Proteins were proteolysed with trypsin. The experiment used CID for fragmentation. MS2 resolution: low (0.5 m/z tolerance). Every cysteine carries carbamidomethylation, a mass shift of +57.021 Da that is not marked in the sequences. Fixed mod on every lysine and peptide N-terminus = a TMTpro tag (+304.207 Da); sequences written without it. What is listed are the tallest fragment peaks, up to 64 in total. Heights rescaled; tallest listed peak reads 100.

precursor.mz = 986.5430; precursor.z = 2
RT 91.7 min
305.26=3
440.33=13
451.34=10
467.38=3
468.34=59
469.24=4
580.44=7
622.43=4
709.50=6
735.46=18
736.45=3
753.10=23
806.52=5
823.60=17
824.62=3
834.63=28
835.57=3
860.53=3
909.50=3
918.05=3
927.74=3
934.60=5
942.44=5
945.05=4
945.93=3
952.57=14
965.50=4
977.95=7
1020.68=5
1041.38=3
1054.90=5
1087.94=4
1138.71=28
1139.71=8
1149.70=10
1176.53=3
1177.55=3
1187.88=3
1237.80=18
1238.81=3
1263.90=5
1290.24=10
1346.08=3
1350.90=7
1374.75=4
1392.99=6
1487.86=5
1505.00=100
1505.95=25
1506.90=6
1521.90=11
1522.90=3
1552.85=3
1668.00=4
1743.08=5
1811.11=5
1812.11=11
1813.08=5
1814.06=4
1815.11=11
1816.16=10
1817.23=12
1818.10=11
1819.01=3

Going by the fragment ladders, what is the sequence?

At charge 2+, a precursor m/z of 986.5430 gives a neutral mass of 1971.071 Da.

The y ladder begins at 19.018 (water plus a proton) and is read from the C-terminus:
y1 451.34: +432.32 = K(+304.21)
y2 580.44: +129.10 = E
y3 709.50: +129.06 = E
y4 823.60: +114.10 = N
y5 952.57: +128.97 = E
y6 1138.71: +186.14 = W
y7 1237.80: +99.09 = V
y8 1350.90: +113.10 = L/I
y10 1505.00: +154.10 = a gap that could be G + P
Final y -> MH+: 467.08 = Y with the terminal +304.21

b ions read from the N-terminal end; the starting point is a proton (1.007):
b1 468.34: +467.33 = Y with the terminal +304.21
b3 622.43: +154.09 = a gap that could be G + P
b4 735.46: +113.03 = L/I
b5 834.63: +99.17 = V
b6 1020.68: +186.05 = W
b7 1149.70: +129.02 = E
b8 1263.90: +114.20 = N
b9 1392.99: +129.09 = E
b10 1521.90: +128.91 = E
What is left from the last b ion to MH+ less water: 432.17 = K(+304.21)

From these steps alone: Y{154.09}LVWENEEK. L stands for leucine or isoleucine, which have the same mass.

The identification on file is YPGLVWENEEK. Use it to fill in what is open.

PG weighs 154.074, for the gap of 154.09.
Calculated mass 1971.060 Da; observed 1971.071 Da.

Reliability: very high
Annotated peaks: a1 (440.33), y1 (451.34), b1 (468.34), b1 isotope (469.24), y2 (580.44), b3 (622.43), y3 (709.50), b4 (735.46), b4 isotope (736.45), y10++ (753.10), y4 (823.60), y4 isotope (824.62), b5 (834.63), b5 isotope (835.57), y5-H2O (934.60), y5 (952.57), b6 (1020.68), y6 (1138.71), y6 isotope (1139.71), b7 (1149.70), y7 (1237.80), y7 isotope (1238.81), b8 (1263.90), y8 (1350.90), b9-H2O (1374.75), b9 (1392.99), y10-NH3 (1487.86), y10 (1505.00), y10 isotope (1505.95), b10 (1521.90), b10 isotope (1522.90)